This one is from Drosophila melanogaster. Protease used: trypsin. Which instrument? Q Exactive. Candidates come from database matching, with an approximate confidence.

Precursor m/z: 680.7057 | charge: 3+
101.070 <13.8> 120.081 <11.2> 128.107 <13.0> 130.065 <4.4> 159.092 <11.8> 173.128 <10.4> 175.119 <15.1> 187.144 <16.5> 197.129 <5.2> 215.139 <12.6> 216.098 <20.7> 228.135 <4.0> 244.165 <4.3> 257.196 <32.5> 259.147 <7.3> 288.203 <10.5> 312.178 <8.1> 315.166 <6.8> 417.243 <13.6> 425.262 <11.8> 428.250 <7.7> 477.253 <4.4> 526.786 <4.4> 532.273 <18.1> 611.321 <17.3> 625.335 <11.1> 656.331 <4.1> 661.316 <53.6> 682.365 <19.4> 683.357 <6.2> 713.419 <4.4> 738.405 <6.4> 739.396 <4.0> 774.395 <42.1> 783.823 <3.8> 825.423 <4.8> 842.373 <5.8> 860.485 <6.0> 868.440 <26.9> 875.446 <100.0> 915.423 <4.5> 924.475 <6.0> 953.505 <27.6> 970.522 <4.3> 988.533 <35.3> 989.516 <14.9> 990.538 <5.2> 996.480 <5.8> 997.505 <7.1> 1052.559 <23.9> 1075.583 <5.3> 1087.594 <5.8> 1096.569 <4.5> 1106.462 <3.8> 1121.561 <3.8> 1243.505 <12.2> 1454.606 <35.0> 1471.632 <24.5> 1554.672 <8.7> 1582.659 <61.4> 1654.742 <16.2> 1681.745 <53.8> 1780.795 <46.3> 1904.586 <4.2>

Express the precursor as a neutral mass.
2039.095 Da, obtained as 3 × (m/z − 1.00728).

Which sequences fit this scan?
KPPNSTISQVLTIEDELR
Estimated confidence: high

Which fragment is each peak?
{"175.119": "y1 +R", "288.203": "y2 +L", "417.243": "y3 +E", "532.273": "y4 +D", "661.316": "y5 +E", "774.395": "y6 +I", "875.446": "y7 +T", "988.533": "y8 +L", "1087.594": "y9 +V", "625.335": "b6", "738.405": "b7 +I", "953.505": "b9 +SQ", "477.253": "b9(2+)", "1052.559": "b10 +V", "526.786": "b10(2+)", "970.522": "y8-H2O", "868.440": "b16-NH3(2+)", "924.475": "b17-H2O(2+)", "187.144": "TI-CO internal", "197.129": "TI-H2O internal", "215.139": "TI internal", "216.098": "SQ internal", "228.135": "QV internal", "315.166": "SQV internal", "428.250": "ISQV internal", "101.070": "immonium Q"}

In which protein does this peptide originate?
MIP05510p (CG12973, Q9VP43), residues 48 to 65.

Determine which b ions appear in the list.
b6, b7, b9 and b10.

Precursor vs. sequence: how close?
The deviation from the calculated m/z of 680.7039 is +2.6 ppm.